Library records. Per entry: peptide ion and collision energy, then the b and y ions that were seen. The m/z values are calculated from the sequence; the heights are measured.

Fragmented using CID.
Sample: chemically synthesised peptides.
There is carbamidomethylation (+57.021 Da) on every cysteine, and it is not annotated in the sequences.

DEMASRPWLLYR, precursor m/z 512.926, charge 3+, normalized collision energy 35
175.119: 45 <y1+>
226.137: 14 <y3++>
245.077: 1612 <b2+>
338.182: 90 <y2+>
345.647: 265 <b6++>
376.117: 556 <b3+>
394.174: 48 <b7++>
424.245: 486 <y6++>
447.154: 475 <b4+>
451.266: 198 <y3+>
487.213: 116 <b8++>
502.295: 350 <y7++>
534.186: 78 <b5+>
543.755: 220 <b9++>
545.811: 2495 <y8++>
564.350: 93 <y4+>
581.330: 3105 <y9++>
600.298: 99 <b10++>
646.850: 9999 <y10++>
681.829: 43 <b11++>
690.288: 214 <b6+>
711.372: 45 <y11++>
750.430: 51 <y5+>
847.482: 210 <y6+>
973.420: 10 <b8+>
1086.504: 6 <b9+>

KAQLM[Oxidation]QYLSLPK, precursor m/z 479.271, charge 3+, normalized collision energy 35
147.113: 248 <y1+>
179.128: 20 <y3++>
200.139: 267 <b2+>
221.145: 73 <b4++>
222.644: 109 <y4++>
244.166: 1787 <y2+>
279.186: 938 <y5++>
294.662: 3791 <b5++>
328.198: 1257 <b3+>
357.250: 1306 <y3+>
358.692: 2488 <b6++>
360.718: 631 <y6++>
424.747: 1349 <y7++>
440.223: 7748 <b7++>
441.282: 5429 <b4+>
444.282: 9589 <y4+>
496.765: 3484 <b8++>
498.265: 1808 <y8++>
540.281: 1378 <b9++>
554.807: 1357 <y9++>
557.366: 9999 <y5+>
588.317: 3088 <b5+>
596.823: 1300 <b10++>
618.836: 384 <y10++>
645.350: 604 <b11++>
654.355: 626 <y11++>
716.376: 2531 <b6+>
720.429: 2881 <y6+>
848.488: 2020 <y7+>
879.439: 1021 <b7+>
992.523: 67 <b8+>
995.523: 15 <y8+>
1079.555: 49 <b9+>
1192.639: 7 <b10+>

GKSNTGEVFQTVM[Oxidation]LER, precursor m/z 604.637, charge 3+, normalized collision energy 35
175.119: 615 <y1+>
186.124: 399 <b2+>
194.103: 24 <b4++>
273.138: 62 <b6++>
273.156: 62 <b3+>
282.644: 406 <y4++>
304.162: 2091 <y2+>
332.178: 1041 <y5++>
337.659: 256 <b7++>
382.702: 1125 <y6++>
387.193: 978 <b8++>
387.199: 978 <b4+>
417.246: 2661 <y3+>
446.731: 3591 <y7++>
460.727: 2038 <b9++>
488.246: 1019 <b5+>
520.266: 3112 <y8++>
524.757: 4397 <b10++>
545.268: 682 <b6+>
564.281: 9999 <y4+>
569.800: 1579 <y9++>
575.280: 3696 <b11++>
624.815: 2052 <b12++>
634.321: 377 <y10++>
662.832: 1243 <y11++>
663.349: 5898 <y5+>
674.310: 3103 <b7+>
698.332: 1770 <b13++>
713.356: 1684 <y12++>
754.874: 3008 <b14++>
764.397: 9540 <y6+>
770.377: 877 <y13++>
773.379: 6181 <b8+>
813.893: 1452 <y14++>
819.396: 4865 <b15++>
892.456: 4211 <y7+>
920.447: 2839 <b9+>
1039.524: 669 <y8+>
1048.506: 1334 <b10+>
1149.553: 417 <b11+>
1248.622: 133 <b12+>
1267.635: 25 <y10+>
1395.657: 29 <b13+>

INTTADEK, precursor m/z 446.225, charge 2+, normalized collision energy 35
147.113: 7094 <y1+>
228.134: 225 <b2+>
231.613: 120 <y4++>
276.155: 9999 <y2+>
282.137: 86 <y5++>
329.182: 292 <b3+>
332.661: 440 <y6++>
389.682: 798 <y7++>
391.182: 129 <y3+>
430.230: 998 <b4+>
462.219: 142 <y4+>
501.267: 1693 <b5+>
563.267: 583 <y5+>
616.294: 6367 <b6+>
664.315: 190 <y6+>
745.336: 7885 <b7+>
778.358: 1367 <y7+>

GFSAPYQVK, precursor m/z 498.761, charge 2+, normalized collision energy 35
147.113: 123 <y1+>
205.097: 1986 <b2+>
246.181: 213 <y2+>
269.155: 8 <y4++>
292.129: 1553 <b3+>
317.682: 1007 <y5++>
353.200: 91 <y6++>
363.166: 1936 <b4+>
374.240: 110 <y3+>
396.716: 1560 <y7++>
460.219: 86 <b5+>
470.250: 178 <y8++>
537.303: 163 <y4+>
623.282: 108 <b6+>
634.356: 9999 <y5+>
705.393: 2680 <y6+>
751.341: 231 <b7+>
792.425: 7099 <y7+>
850.409: 665 <b8+>

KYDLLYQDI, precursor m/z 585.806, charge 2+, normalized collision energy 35
247.129: 2004 <y2+>
292.166: 1166 <b2+>
317.184: 7 <b5++>
375.187: 2241 <y3+>
398.716: 78 <b6++>
407.193: 1177 <b3+>
462.745: 150 <b7++>
520.258: 4694 <b8++>
520.277: 4694 <b4+>
538.251: 7201 <y4+>
633.361: 9999 <b5+>
651.335: 1736 <y5+>
764.419: 519 <y6+>
796.424: 5341 <b6+>
879.446: 215 <y7+>
924.483: 5078 <b7+>
1039.510: 2771 <b8+>
1042.509: 46 <y8+>

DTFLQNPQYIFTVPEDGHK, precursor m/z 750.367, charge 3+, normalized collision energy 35
217.082: 86 <b2+>
284.172: 11 <y2+>
341.661: 280 <y6++>
364.150: 1700 <b3+>
391.196: 162 <y7++>
441.719: 330 <y8++>
456.220: 152 <y4+>
477.234: 2258 <b4+>
515.254: 361 <y9++>
571.796: 159 <y10++>
585.263: 123 <y5+>
605.293: 1479 <b5+>
653.327: 134 <y11++>
682.315: 3291 <y6+>
717.357: 289 <y12++>
719.336: 1390 <b6+>
765.883: 4414 <y13++>
781.384: 375 <y7+>
816.389: 74 <b7+>
822.904: 9999 <y14++>
882.432: 537 <y8+>
886.934: 9062 <y15++>
943.476: 5561 <y16++>
944.447: 2351 <b8+>
1017.010: 2408 <y17++>
1029.500: 853 <y9+>
1051.995: 225 <b18++>
1067.534: 82 <y18++>
1107.510: 202 <b9+>
1142.584: 204 <y10+>
1220.595: 147 <b10+>
1305.647: 170 <y11+>
1367.663: 29 <b11+>
1433.706: 30 <y12+>
1468.711: 38 <b12+>
1530.759: 19 <y13+>
1567.779: 16 <b13+>

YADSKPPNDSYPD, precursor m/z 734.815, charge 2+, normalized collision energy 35
231.098: 2729 <y2+>
235.108: 79 <b2+>
350.135: 558 <b3+>
380.187: 89 <b7++>
394.161: 316 <y3+>
437.167: 1384 <b4+>
437.209: 1384 <b8++>
481.193: 413 <y4+>
494.722: 109 <b9++>
538.238: 297 <b10++>
560.251: 324 <y10++>
565.262: 3169 <b5+>
596.220: 530 <y5+>
619.770: 650 <b11++>
653.283: 251 <y12++>
662.314: 1051 <b6+>
668.296: 7817 <b12++>
710.263: 554 <y6+>
807.316: 256 <y7+>
873.410: 446 <b8+>
904.368: 7026 <y8+>
988.437: 616 <b9+>
1032.463: 560 <y9+>
1075.469: 327 <b10+>
1119.495: 945 <y10+>
1234.522: 961 <y11+>
1238.532: 9999 <b11+>
1305.559: 82 <y12+>

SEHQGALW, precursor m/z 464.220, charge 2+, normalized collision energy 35
205.097: 4433 <y1+>
217.082: 399 <b2+>
270.114: 13 <b5++>
305.633: 16 <b6++>
318.181: 1538 <y2+>
354.141: 299 <b3+>
356.182: 95 <y6++>
362.175: 266 <b7++>
389.218: 80 <y3+>
420.704: 58 <y7++>
446.240: 909 <y4+>
482.199: 371 <b4+>
539.221: 148 <b5+>
574.298: 313 <y5+>
610.258: 1854 <b6+>
711.357: 868 <y6+>
723.342: 9999 <b7+>
840.400: 2 <y7+>

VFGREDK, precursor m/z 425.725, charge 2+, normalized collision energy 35
147.113: 2242 <y1+>
247.144: 1919 <b2+>
262.140: 6689 <y2+>
274.145: 372 <y4++>
295.158: 459 <b5++>
302.656: 490 <y5++>
304.166: 1173 <b3+>
352.672: 1124 <b6++>
376.190: 9325 <y6++>
391.182: 2973 <y3+>
460.267: 1490 <b4+>
547.283: 635 <y4+>
589.309: 8739 <b5+>
604.305: 9999 <y5+>
704.336: 5458 <b6+>
751.373: 2915 <y6+>

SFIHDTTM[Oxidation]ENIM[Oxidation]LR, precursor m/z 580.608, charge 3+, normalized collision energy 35
175.119: 596 <y1+>
218.123: 39 <y3++>
235.108: 1542 <b2+>
243.129: 182 <b4++>
274.665: 571 <y4++>
288.203: 2499 <y2+>
300.642: 103 <b5++>
331.686: 558 <y5++>
348.192: 277 <b3+>
351.166: 206 <b6++>
396.208: 608 <y6++>
401.690: 476 <b7++>
435.238: 9076 <y3+>
469.725: 4384 <y7++>
475.208: 2693 <b8++>
485.251: 662 <b4+>
539.729: 4929 <b9++>
548.323: 9999 <y4+>
570.773: 3545 <y9++>
596.751: 4414 <b10++>
600.278: 563 <b5+>
628.286: 446 <y10++>
653.293: 6948 <b11++>
662.365: 4282 <y5+>
696.816: 1014 <y11++>
701.325: 1244 <b6+>
726.810: 1932 <b12++>
753.358: 5019 <y12++>
783.352: 1337 <b13++>
791.408: 4245 <y6+>
802.373: 3840 <b7+>
826.892: 81 <y13++>
938.443: 359 <y7+>
949.408: 1269 <b8+>
1039.491: 23 <y8+>
1078.451: 693 <b9+>
1140.539: 16 <y9+>
1192.494: 801 <b10+>
1255.566: 9 <y10+>